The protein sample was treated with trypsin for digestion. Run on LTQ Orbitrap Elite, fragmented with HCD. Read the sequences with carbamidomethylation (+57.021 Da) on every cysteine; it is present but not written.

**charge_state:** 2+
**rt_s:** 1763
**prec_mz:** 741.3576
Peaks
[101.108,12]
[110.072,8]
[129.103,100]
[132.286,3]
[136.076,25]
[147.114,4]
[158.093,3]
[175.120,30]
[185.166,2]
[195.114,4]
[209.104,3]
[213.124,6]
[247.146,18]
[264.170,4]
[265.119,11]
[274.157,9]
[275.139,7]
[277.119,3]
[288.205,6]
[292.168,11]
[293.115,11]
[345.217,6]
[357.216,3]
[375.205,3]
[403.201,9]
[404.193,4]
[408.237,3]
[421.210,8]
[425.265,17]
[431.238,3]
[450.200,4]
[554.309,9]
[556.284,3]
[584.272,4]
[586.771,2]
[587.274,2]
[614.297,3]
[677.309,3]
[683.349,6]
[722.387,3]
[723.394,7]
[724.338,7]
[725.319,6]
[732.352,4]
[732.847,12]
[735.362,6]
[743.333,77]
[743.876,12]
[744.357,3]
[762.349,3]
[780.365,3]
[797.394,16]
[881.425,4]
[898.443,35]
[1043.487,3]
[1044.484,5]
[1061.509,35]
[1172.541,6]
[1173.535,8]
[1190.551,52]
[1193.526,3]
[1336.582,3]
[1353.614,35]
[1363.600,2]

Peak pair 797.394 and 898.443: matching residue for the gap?
The two peaks differ by 101.049; this matches threonine (T), residue mass 101.048.

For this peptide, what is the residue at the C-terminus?
R, arginine.

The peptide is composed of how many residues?
Peptide length = 11 residues.

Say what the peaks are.
y1 +R: 175.12
y2 +L: 288.21
y3 +H: 425.27
y4 +E: 554.31
y5 +E: 683.35
y6 +N: 797.39
y7 +T: 898.44
y8 +Y: 1061.51
y9 +E: 1190.55
y10 +Y: 1353.61
y10++: 677.31
b2 +KY: 292.17
b3 +E: 421.21
b4 +Y: 584.27
y1-NH3: 158.09
y3-NH3: 408.24
y6-NH3: 780.37
y8-H2O: 1043.49
y8-NH3: 1044.48
y9-H2O: 1172.54
y9-H2O++: 586.77
y10-NH3: 1336.58
b2-H2O: 274.16
b2-NH3: 275.14
b3-H2O: 403.20
a1: 101.11
a2: 264.17
p-H2O++: 732.35
p-NH3++: 732.85
internal YT: 265.12
internal YE: 293.12
H immonium: 110.07
Y immonium: 136.08
y9-H2O++ iso1: 587.27
y9-H2O iso1: 1173.54

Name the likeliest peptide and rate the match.
KYEYTNEEHLR - confident